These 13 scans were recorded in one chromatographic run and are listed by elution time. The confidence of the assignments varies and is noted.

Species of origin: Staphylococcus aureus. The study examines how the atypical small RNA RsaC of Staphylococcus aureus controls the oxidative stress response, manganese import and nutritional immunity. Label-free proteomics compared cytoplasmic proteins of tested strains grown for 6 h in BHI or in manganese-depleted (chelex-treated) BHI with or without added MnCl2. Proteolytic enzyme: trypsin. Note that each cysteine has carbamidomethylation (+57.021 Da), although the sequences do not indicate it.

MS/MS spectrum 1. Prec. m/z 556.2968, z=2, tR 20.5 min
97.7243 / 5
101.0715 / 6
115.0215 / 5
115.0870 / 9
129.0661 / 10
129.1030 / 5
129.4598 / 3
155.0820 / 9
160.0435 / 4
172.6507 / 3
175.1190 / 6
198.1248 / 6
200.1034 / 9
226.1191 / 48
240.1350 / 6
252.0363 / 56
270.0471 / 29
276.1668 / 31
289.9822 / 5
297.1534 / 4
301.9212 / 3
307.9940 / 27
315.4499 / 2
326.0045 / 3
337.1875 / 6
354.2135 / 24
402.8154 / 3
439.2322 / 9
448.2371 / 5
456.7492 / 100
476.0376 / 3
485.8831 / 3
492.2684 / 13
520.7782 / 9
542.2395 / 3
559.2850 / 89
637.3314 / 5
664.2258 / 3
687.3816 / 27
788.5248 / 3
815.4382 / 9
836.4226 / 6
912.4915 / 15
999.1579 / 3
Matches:
1. AGAPQKPGETR (prob. 0.99)
Peak assignments: 101.0715 a2; 129.0661 b2; 155.0820 int(PG); 175.1190 y1; 198.1248 int(PQ-CO); 200.1034 b3; 226.1191 int(PQ); 276.1668 y2; 297.1534 b4; 354.2135 int(PQK); 448.2371 y8-NH3++; 456.7492 y8++; 492.2684 y9++; 520.7782 y10++; 559.2850 y5; 637.3314 int(PQKPGE); 687.3816 y6; 815.4382 y7; 836.4226 b9; 912.4915 y8

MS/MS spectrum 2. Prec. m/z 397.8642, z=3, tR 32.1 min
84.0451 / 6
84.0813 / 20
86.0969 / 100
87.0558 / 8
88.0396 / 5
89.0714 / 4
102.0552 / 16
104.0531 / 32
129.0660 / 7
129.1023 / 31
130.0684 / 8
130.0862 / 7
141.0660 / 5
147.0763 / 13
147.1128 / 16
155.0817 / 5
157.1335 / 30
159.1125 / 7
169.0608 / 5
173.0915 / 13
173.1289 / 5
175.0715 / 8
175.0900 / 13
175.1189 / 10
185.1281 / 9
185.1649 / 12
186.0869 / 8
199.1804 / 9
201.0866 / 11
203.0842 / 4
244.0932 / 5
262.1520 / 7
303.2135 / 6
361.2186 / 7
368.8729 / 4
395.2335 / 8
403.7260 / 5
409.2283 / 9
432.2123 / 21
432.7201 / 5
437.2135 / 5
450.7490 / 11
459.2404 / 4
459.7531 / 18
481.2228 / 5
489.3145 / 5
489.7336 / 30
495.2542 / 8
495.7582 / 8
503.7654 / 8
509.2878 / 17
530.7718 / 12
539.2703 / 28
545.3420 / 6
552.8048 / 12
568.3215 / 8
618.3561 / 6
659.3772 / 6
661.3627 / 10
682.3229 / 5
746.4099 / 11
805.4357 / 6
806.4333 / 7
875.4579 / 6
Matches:
1. MANESNIERK (prob. 0.99)
Peak assignments: 84.0451 E-H2O immonium; 84.0813 K-NH3 immonium; 86.0969 L/I immonium; 87.0558 N immonium; 102.0552 E immonium; 104.0531 M immonium; 129.1023 y1-H2O; 130.0862 y1-NH3; 147.1128 y1; 175.0900 a2; 203.0842 b2; 303.2135 y2; 495.2542 y8++; 495.7582 y8++ 13C; 530.7718 y9++; 545.3420 y4; 659.3772 y5; 746.4099 y6; 875.4579 y7

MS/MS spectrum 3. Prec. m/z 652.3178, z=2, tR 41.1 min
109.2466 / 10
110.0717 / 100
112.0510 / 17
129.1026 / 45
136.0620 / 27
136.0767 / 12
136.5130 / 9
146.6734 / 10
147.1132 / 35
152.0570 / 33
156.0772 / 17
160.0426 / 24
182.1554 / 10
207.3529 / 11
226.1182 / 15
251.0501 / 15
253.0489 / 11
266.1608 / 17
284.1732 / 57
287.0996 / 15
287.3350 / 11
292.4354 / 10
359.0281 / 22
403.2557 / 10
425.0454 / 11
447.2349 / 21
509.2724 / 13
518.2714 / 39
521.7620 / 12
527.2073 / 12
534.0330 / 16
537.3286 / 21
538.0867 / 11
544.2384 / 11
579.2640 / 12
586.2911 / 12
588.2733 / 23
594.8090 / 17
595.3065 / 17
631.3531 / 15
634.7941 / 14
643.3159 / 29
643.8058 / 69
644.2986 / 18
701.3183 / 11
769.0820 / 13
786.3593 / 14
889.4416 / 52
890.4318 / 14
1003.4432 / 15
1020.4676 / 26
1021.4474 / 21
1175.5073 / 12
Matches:
1. N(+0.98)GNKEEIAYHK (prob. 0.90)
2. NGN(+0.98)KEEIAYHK (prob. 0.05)
The peaks do not settle the modification site.
Peak assignments under the best match: 110.0717 H immonium; 129.1026 y1-H2O; 136.0767 Y immonium; 147.1132 y1; 266.1608 y2-H2O; 284.1732 y2; 287.0996 b3; 447.2349 y3; 509.2724 y8++; 518.2714 y4; 527.2073 b5-NH3; 544.2384 b5; 579.2640 b10++; 586.2911 y10-NH3++; 594.8090 y10++; 595.3065 y10++ 13C; 631.3531 y5; 643.3159 precursor-H2O++; 643.8058 precursor-NH3++; 786.3593 b7; 889.4416 y7; 1003.4432 b9-NH3; 1020.4676 b9

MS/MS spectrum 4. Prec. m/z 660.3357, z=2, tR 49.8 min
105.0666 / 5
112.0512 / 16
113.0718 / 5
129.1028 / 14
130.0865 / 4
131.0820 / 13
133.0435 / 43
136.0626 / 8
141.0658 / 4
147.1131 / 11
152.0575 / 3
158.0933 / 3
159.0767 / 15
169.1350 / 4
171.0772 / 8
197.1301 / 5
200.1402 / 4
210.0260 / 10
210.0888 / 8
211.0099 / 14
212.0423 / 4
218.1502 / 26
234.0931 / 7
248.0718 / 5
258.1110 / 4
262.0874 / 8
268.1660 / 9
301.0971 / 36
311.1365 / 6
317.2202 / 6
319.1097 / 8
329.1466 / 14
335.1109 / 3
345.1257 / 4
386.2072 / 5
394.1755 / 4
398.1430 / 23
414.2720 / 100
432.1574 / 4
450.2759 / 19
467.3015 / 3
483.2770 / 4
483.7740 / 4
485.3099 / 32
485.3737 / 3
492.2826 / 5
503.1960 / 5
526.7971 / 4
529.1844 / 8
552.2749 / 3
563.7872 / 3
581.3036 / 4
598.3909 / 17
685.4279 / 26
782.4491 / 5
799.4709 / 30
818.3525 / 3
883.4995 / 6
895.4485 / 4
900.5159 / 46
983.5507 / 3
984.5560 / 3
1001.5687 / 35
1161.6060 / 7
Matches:
1. ASCTTNSLAPVAK (prob. 0.99)
Peak assignments: 129.1028 y1-H2O; 130.0865 y1-NH3; 131.0820 a2; 133.0435 C(cam) immonium; 141.0658 b2-H2O; 147.1131 y1; 159.0767 b2; 169.1350 int(PV-CO); 197.1301 int(PV); 200.1402 y2-H2O; 218.1502 y2; 234.0931 int(CT-CO); 248.0718 int(SC); 262.0874 int(CT); 268.1660 int(APV); 301.0971 b3-H2O; 317.2202 y3; 319.1097 b3; 386.2072 int(NSLA); 414.2720 y4; 485.3099 y5; 492.2826 y10-H2O++; 503.1960 b5-H2O; 581.3036 y11++; 598.3909 y6; 685.4279 y7; 782.4491 y8-NH3; 799.4709 y8; 883.4995 y9-NH3; 900.5159 y9; 983.5507 y10-H2O; 984.5560 y10-H2O 13C; 1001.5687 y10; 1161.6060 y11

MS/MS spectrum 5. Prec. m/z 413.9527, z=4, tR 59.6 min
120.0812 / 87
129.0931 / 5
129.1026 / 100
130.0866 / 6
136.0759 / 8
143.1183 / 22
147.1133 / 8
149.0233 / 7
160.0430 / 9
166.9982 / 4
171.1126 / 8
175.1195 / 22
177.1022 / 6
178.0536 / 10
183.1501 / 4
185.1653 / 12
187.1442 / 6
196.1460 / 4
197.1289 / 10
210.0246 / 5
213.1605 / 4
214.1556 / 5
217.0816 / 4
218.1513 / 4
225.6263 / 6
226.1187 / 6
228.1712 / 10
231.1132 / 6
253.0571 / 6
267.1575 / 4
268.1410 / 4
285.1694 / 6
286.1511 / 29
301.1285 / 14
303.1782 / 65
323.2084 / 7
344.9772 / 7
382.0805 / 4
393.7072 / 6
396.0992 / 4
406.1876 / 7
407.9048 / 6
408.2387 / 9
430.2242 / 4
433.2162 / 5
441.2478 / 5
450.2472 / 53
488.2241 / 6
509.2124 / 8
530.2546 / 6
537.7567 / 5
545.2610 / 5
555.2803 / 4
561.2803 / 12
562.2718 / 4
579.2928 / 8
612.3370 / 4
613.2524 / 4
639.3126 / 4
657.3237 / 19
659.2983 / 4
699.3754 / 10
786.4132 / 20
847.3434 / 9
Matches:
1. VKSDN(+0.98)NKATDEFQR (prob. 0.75)
2. VKSDNN(+0.98)KATDEFQR (prob. 0.20)
The peaks do not settle the modification site.
Peak assignments under the best match: 120.0812 F immonium; 175.1195 y1; 217.0816 int(TD); 225.6263 y3++; 228.1712 b2; 285.1694 y2-H2O; 286.1511 y2-NH3; 303.1782 y2; 430.2242 b4; 433.2162 y3-NH3; 450.2472 y3; 537.7567 b10++; 545.2610 b5; 561.2803 y4-H2O; 562.2718 y4-NH3; 579.2928 y4; 659.2983 b6

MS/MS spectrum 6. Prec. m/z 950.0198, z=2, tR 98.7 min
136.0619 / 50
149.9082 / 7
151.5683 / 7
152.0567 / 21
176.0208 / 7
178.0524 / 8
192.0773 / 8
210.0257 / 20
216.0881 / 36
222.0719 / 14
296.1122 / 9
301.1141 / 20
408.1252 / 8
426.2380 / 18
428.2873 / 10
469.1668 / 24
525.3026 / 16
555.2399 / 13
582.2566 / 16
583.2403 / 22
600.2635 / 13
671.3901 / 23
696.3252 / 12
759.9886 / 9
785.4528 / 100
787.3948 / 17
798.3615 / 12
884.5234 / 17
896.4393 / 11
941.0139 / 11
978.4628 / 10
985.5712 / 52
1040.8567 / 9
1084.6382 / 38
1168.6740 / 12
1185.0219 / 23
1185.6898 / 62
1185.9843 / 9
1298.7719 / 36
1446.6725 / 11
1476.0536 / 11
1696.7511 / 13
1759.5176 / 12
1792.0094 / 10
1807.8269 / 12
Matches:
1. EGNEGLLTVTVPAEKVNK via the M+1 peak (prob. 0.90)
Peak assignments: 301.1141 b3; 426.2380 int(PAEK); 469.1668 b5-H2O; 525.3026 int(PAEKV); 582.2566 b6-H2O; 583.2403 b6-NH3; 600.2635 b6; 696.3252 b7-NH3; 785.4528 y7; 884.5234 y8; 896.4393 b9-NH3; 985.5712 y9; 1084.6382 y10; 1185.6898 y11; 1298.7719 y12

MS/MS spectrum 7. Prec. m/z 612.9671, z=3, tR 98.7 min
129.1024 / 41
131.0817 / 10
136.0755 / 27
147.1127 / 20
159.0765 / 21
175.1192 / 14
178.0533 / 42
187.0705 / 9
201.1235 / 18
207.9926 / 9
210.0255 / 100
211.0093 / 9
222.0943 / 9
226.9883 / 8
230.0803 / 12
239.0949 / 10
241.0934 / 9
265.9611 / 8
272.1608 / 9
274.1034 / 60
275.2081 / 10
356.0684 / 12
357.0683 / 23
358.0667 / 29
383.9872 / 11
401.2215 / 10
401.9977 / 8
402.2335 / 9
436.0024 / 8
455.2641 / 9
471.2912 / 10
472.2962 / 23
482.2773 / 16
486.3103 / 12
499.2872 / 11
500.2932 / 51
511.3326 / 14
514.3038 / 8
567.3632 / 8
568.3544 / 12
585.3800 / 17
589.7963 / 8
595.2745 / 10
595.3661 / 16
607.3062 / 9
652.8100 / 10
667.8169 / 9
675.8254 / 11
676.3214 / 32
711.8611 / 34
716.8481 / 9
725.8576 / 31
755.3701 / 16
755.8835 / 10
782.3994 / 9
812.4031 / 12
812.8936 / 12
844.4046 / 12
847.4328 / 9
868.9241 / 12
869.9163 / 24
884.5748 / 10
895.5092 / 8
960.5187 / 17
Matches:
1. TGDLVTYDKEN(+0.98)GMHKK (prob. 0.85)
2. none of these (prob. 0.15)
Peak assignments: 129.1024 y1-H2O; 131.0817 a2; 136.0755 Y immonium; 147.1127 y1; 159.0765 b2; 272.1608 y4++; 274.1034 b3; 275.2081 y2; 667.8169 y11-NH3++; 676.3214 y11++; 716.8481 y12-H2O++; 725.8576 y12++; 782.3994 y13++; 844.4046 y7

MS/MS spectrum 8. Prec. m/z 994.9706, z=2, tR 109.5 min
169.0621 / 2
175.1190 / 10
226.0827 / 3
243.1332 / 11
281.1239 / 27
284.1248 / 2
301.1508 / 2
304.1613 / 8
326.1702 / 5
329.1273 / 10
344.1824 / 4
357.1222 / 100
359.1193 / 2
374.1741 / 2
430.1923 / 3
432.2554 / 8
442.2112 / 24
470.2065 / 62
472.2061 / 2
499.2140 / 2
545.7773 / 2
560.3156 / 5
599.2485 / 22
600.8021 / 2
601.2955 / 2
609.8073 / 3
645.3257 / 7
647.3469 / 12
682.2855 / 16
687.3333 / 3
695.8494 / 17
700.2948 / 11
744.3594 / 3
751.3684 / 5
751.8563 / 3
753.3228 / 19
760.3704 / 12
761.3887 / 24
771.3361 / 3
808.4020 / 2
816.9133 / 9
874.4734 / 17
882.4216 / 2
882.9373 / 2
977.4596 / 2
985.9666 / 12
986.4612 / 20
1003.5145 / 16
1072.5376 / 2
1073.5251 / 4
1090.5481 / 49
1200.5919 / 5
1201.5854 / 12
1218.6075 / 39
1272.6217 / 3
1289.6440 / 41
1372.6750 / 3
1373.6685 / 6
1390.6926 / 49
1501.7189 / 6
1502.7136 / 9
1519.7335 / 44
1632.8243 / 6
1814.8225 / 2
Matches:
1. AN(-17.03)GMIETAQSEINSQKER (prob. 0.70)
2. none of these (prob. 0.30)
Peak assignments: 169.0621 b2; 175.1190 y1; 226.0827 b3; 243.1332 int(IE); 301.1508 int(TAQ); 304.1613 y2; 326.1702 int(IET-H2O); 329.1273 a4; 344.1824 int(IET); 357.1222 b4; 374.1741 int(MIE); 430.1923 int(ETAQ); 432.2554 y3; 442.2112 a5; 470.2065 b5; 545.7773 y9++; 560.3156 y4; 599.2485 b6; 600.8021 y10-H2O++; 601.2955 y10-NH3++; 609.8073 y10++; 645.3257 y11++; 647.3469 y5; 682.2855 b7-H2O; 687.3333 y12-NH3++; 695.8494 y12++; 700.2948 b7; 744.3594 y6-NH3; 751.3684 y13-H2O++; 751.8563 y13-NH3++; 753.3228 b8-H2O; 760.3704 y13++; 761.3887 y6; 771.3361 b8; 808.4020 y14-NH3++; 816.9133 y14++; 874.4734 y7; 985.9666 precursor-H2O++; 986.4612 precursor-NH3++; 1003.5145 y8; 1072.5376 y9-H2O; 1073.5251 y9-NH3; 1090.5481 y9; 1200.5919 y10-H2O; 1201.5854 y10-NH3; 1218.6075 y10; 1272.6217 y11-NH3; 1289.6440 y11; 1372.6750 y12-H2O; 1373.6685 y12-NH3; 1390.6926 y12; 1501.7189 y13-H2O; 1502.7136 y13-NH3; 1519.7335 y13; 1632.8243 y14; 1814.8225 b17

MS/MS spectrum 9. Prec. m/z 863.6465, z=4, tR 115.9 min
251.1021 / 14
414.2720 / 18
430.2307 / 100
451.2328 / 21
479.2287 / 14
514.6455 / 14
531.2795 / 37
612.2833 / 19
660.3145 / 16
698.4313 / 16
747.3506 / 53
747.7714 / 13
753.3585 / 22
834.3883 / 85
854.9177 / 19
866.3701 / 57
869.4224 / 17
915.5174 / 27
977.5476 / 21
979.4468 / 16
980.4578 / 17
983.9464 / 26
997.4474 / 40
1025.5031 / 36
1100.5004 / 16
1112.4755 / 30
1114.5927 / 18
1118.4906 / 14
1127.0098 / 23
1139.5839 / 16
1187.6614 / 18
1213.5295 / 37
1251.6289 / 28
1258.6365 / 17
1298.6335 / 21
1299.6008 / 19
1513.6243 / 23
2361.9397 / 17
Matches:
1. TVPSFFGGSADLAGSNKSNVNDATDYSSETPEGK via the M+2 peak (prob. 0.85)
2. none of these (prob. 0.15)
Peak assignments: 251.1021 int(YS); 430.2307 y4; 479.2287 int(PSFF); 531.2795 y5; 660.3145 y6; 747.3506 y7; 834.3883 y8; 979.4468 y9-H2O; 980.4578 y9-H2O 13C; 997.4474 y9; 1100.5004 y21++; 1112.4755 y10; 1127.0098 y22-H2O++; 1213.5295 y11; 1299.6008 b26-H2O++; 1513.6243 y14

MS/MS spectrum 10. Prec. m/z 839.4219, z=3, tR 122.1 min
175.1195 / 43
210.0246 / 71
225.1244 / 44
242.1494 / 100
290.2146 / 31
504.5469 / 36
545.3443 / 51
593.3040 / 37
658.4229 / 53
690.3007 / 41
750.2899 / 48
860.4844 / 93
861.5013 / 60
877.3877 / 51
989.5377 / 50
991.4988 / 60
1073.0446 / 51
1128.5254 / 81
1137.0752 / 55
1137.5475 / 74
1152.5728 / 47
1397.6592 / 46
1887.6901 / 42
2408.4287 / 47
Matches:
1. LQEYIKSQQEDYESDILEKR via the M+2 peak (prob. 0.70)
2. LQEYIKSQQ(+0.98)EDYESDILEKR via the M+1 peak (prob. 0.10)
3. none of these (prob. 0.20)
The 1 Da shift has two readings: isotope or deamidation.
Peak assignments under the best match: 175.1195 y1; 225.1244 b2-NH3; 242.1494 b2; 545.3443 y4; 658.4229 y5; 860.4844 y7; 989.5377 y8; 1128.5254 y18-NH3++; 1152.5728 y9

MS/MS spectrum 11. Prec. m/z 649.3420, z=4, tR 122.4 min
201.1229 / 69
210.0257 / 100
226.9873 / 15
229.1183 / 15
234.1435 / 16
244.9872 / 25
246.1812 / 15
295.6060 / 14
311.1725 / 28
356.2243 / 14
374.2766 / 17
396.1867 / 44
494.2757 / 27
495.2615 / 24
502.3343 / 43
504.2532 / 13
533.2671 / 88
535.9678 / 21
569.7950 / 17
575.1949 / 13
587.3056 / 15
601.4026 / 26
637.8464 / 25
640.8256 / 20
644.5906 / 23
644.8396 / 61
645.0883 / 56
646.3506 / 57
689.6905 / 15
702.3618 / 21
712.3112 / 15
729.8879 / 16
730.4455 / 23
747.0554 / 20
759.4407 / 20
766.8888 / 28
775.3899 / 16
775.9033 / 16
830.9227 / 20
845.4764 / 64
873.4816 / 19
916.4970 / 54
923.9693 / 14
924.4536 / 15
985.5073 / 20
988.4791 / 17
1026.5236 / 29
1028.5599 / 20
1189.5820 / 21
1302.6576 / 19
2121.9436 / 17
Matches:
1. QGGLGVIHKNMGVEEQADEVQKVK via the M+1 peak (prob. 0.90)
Peak assignments: 201.1229 int(VE-CO); 229.1183 int(VE); 246.1812 y2; 374.2766 y3; 396.1867 b5-NH3; 494.2757 b6-H2O; 495.2615 b6-NH3; 502.3343 y4; 587.3056 y10++; 601.4026 y5; 637.8464 b13-NH3++; 644.5906 precursor-H2O++++; 644.8396 precursor-NH3++++; 645.0883 precursor-NH3++++ 13C; 646.3506 b13++; 702.3618 b14-NH3++; 730.4455 y6; 766.8888 b15-NH3++; 775.3899 b15++; 845.4764 y7; 873.4816 b9-NH3; 916.4970 y8; 1302.6576 y11

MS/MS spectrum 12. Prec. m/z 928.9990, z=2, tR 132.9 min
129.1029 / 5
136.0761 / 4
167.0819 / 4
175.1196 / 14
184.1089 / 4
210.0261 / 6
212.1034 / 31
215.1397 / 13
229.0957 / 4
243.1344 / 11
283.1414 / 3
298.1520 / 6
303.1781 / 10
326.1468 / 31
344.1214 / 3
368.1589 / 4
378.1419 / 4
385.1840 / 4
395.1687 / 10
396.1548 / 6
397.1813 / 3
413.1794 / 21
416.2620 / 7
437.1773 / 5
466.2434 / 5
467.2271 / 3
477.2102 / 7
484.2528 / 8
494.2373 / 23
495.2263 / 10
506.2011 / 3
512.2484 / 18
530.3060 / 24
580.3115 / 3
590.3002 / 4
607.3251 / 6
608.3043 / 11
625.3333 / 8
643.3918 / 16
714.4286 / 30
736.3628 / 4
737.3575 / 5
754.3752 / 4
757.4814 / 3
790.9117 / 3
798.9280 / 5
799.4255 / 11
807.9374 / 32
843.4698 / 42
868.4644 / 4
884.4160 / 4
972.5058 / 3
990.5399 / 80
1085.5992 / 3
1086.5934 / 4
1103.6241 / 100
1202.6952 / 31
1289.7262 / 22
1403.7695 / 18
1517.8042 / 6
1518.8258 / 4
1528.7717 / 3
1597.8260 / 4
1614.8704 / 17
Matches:
1. IEPNNSVLFEAINLQR (prob. 0.99)
Peak assignments: 175.1196 y1; 184.1089 int(PN-CO); 212.1034 int(PN); 215.1397 a2; 229.0957 int(NN); 243.1344 b2; 303.1781 y2; 326.1468 int(PNN); 413.1794 int(PNNS); 416.2620 y3; 512.2484 int(PNNSV); 530.3060 y4; 625.3333 int(PNNSVL); 643.3918 y5; 714.4286 y6; 736.3628 b7-H2O; 754.3752 b7; 798.9280 y14-H2O++; 799.4255 y14-NH3++; 807.9374 y14++; 843.4698 y7; 990.5399 y8; 1086.5934 y9-NH3; 1103.6241 y9; 1202.6952 y10; 1289.7262 y11; 1403.7695 y12; 1517.8042 y13; 1597.8260 y14-NH3; 1614.8704 y14

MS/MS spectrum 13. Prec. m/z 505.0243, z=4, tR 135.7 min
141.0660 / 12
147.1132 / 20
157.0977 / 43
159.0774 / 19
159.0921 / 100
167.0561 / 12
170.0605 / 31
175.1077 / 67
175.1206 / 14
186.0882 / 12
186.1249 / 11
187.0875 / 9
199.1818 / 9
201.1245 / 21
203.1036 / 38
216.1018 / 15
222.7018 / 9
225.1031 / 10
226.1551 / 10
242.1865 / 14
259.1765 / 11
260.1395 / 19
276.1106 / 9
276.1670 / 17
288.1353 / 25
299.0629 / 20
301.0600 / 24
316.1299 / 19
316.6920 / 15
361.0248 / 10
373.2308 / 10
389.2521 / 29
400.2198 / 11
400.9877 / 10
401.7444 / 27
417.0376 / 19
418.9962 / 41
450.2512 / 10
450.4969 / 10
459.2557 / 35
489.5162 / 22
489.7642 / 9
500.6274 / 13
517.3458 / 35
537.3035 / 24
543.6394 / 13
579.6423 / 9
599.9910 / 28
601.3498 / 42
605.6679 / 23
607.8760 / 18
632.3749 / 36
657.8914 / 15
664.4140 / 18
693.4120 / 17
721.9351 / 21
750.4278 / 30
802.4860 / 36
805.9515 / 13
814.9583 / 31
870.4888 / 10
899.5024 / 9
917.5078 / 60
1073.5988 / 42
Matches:
1. TTWENALKGVN(+0.98)GIDKITR (prob. 0.99)
Peak assignments: 157.0977 int(GV); 159.0921 W immonium; 175.1077 a2; 175.1206 y1; 186.0882 int(NA); 186.1249 y3-H2O++; 203.1036 b2; 242.1865 int(LK); 259.1765 y4++; 260.1395 int(TW-CO); 276.1670 y2; 288.1353 int(TW); 316.1299 int(WE); 316.6920 y5++; 373.2308 y6++; 389.2521 y3; 400.2198 int(KGVN(+0.98)); 401.7444 y7++; 450.2512 y8-H2O++; 459.2557 y8++; 500.6274 y14+++; 517.3458 y4; 537.3035 y10++; 543.6394 y15+++; 601.3498 y11++; 605.6679 y16+++; 632.3749 y5; 657.8914 y12++; 693.4120 y13++; 750.4278 y14++; 802.4860 y7; 805.9515 y15-H2O++; 814.9583 y15++; 899.5024 y8-H2O; 917.5078 y8; 1073.5988 y10